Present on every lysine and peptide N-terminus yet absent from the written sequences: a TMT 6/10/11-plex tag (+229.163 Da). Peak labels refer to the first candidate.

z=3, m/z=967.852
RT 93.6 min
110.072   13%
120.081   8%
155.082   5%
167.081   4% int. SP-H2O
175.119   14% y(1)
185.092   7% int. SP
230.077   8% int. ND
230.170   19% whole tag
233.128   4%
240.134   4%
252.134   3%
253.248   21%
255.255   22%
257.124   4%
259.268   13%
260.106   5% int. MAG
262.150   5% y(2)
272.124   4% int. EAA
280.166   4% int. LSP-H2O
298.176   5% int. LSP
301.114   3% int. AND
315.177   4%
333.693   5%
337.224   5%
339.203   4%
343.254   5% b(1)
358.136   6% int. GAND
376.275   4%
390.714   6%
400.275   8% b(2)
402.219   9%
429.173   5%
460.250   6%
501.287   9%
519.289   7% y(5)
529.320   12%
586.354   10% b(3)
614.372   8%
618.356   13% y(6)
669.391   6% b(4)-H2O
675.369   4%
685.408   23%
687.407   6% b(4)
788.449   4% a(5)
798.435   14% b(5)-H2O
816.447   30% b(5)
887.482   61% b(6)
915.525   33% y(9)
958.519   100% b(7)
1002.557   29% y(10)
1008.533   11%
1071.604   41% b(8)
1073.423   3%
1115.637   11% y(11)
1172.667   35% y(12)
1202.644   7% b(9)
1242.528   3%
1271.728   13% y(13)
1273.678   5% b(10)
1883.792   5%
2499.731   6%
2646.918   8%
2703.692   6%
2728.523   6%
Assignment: LGWTEAALMAGANDVGLSPSIVGSLSR
Estimated confidence: near certain, 99%
Lower-ranked matches: -
PTMs: only the fixed ones
Chemical formula: C124[13C]4H210N33[15N]O40S
Calculated monoisotopic mass: 2900.5269 Da
Intensity explained: 68%
Backbone bonds with an ion: 19 of 26
Protein: Ubiquinone biosynthesis protein (KIW84_040665, A0A9D4X631)
Protein positions: 109-135
Protein's organism: Pisum sativum
Precursor neutral mass: 2900.534 Da
Order taken from the database: G11-D14, P19-I21, G23-L25

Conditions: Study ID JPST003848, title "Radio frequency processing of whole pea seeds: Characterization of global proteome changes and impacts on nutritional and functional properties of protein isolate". The material is from Lathyrus oleraceus subsp. oleraceus. Proteins were proteolysed with trypsin. Note that the instrument was Q Exactive.